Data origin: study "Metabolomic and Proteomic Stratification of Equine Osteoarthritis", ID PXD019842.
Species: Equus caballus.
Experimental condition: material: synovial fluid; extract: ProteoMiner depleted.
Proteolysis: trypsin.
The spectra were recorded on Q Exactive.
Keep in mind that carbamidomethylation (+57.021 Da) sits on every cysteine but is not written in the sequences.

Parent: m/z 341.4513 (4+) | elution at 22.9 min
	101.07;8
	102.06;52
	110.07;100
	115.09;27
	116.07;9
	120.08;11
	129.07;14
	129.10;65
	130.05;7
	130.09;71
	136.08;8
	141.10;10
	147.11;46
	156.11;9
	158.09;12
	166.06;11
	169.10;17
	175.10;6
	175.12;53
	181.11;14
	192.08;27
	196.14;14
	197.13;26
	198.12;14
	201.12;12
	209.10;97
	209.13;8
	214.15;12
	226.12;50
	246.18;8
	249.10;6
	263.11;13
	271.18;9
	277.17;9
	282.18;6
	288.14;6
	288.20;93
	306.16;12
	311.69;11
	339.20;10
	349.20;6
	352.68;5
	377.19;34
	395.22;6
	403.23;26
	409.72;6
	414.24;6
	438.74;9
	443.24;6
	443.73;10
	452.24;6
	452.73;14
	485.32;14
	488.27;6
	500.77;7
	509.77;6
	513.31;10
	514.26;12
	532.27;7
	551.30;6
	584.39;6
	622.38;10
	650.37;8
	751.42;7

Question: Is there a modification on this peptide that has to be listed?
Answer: No, nothing to report.

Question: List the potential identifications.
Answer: PQIEHGRLSVVK (prob. 0.99)

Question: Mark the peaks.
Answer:
| m/z | ion |
|---|---|
| 110.07 | imm. H |
| 130.09 | y1-NH3 |
| 129.10 | y1-H2O |
| 102.06 | imm. E |
| 226.12 | b2 |
| 147.11 | y1 |
| 198.12 | a2 |
| 339.20 | b3 |
| 101.07 | imm. Q |
| 246.18 | y2 |
| 500.77 | b9-H2O^2 |
| 509.77 | b9^2 |
| 414.24 | int. GRLS |
| 409.72 | b7^2 |

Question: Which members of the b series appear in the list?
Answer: b2, b3, b7 and b9.

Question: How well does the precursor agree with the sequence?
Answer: Against the calculated m/z of 341.4518, the error is -1.3 ppm.